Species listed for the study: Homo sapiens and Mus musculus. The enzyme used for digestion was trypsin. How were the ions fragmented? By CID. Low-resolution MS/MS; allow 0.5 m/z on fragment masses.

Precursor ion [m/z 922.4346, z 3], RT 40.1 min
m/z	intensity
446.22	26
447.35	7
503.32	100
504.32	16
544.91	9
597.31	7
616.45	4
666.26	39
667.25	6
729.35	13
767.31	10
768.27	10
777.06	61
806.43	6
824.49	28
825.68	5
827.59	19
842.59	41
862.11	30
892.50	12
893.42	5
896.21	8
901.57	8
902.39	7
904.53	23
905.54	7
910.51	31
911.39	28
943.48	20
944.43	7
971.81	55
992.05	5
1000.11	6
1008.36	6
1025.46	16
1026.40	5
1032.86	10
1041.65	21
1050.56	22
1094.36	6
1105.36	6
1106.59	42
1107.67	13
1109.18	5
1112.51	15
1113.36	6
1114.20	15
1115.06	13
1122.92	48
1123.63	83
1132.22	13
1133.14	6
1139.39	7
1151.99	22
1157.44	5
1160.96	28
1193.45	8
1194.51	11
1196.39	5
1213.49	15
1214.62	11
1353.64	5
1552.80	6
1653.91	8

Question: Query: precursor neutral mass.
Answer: 2764.282 Da [(m/z − 1.00728) × 3].

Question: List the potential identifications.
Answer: (tmt)-SSPDLLTYSC(cam)QATSNSGTYGPSSR, 99%

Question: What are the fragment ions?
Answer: 446.22 [y4] | 447.35 [y4 M+1] | 503.32 [y5] | 504.32 [y5 M+1] | 597.31 [b9(2+)] | 616.45 [b4] | 666.26 [y6] | 667.25 [y6 M+1] | 729.35 [b5] | 767.31 [y7] | 777.06 [b12(2+)] | 806.43 [y8-H2O] | 824.49 [b6-H2O or y8] | 827.59 [b13(2+)] | 842.59 [b6] | 862.11 [b14-H2O(2+)] | 911.39 [y9] | 943.48 [b7] | 944.43 [b7 M+1] | 971.81 [b16(2+)] | 1000.11 [b17(2+)] | 1008.36 [y10-NH3] | 1025.46 [y10] | 1026.40 [y10 M+1] | 1041.65 [b18-H2O(2+)] | 1050.56 [b18(2+)] | 1106.59 [b8] | 1107.67 [b8 M+1] | 1112.51 [y11] | 1113.36 [y11 M+1] | 1122.92 [b19-H2O(2+)] | 1132.22 [b19(2+)] | 1151.99 [b20-H2O(2+) or b20-NH3(2+)] | 1160.96 [b20(2+)] | 1213.49 [y12] | 1214.62 [y12 M+1] | 1353.64 [b10] | 1552.80 [b12] | 1653.91 [b13]

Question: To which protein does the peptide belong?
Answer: Protein IL-40 (Q9CX63, Mus musculus), residues 87 to 110.